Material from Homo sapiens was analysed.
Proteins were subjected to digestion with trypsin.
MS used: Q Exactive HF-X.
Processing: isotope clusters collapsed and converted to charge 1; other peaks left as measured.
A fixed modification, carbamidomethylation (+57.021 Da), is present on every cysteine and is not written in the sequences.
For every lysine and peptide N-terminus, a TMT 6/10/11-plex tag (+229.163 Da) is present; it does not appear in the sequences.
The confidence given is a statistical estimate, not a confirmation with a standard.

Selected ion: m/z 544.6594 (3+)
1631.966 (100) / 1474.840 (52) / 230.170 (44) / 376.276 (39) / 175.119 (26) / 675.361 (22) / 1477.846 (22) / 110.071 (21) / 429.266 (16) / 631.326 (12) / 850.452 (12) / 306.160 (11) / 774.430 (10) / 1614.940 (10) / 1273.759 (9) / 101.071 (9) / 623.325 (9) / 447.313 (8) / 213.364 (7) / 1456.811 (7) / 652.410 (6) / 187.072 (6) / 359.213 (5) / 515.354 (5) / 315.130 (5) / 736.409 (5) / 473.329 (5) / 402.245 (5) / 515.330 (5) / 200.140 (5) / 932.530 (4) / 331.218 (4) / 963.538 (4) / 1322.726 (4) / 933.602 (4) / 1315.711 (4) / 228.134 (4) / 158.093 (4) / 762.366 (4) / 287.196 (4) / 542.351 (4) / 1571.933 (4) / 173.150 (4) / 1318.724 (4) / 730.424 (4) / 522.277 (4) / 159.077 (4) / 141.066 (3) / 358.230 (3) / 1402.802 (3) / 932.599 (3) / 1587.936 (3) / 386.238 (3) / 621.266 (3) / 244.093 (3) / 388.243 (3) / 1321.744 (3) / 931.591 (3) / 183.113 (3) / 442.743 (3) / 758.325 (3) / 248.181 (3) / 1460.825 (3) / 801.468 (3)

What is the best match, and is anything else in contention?
EYTINIHKR
Probability: 0.99

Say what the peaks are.
H immonium at 110.07; y_1-NH3+ at 158.09; y_1+ at 175.12; whole tag at 230.17; a_1+ at 331.22; b_1+ at 359.21; y_2-NH3+ at 515.35; b_2+ at 522.28; b_3+ at 623.33; y_3-NH3+ at 652.41; b_4+ at 736.41; b_5+ at 850.45; b_6+ at 963.54; y_8+ at 1273.76; prec+ at 1631.97

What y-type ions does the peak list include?
y1 and y8.

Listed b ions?
b1, b2, b3, b4, b5 and b6.

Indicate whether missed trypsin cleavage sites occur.
1, C-terminal to K8.

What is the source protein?
Large ribosomal subunit protein eL31 (RPL31, P62899), residues 24 to 32.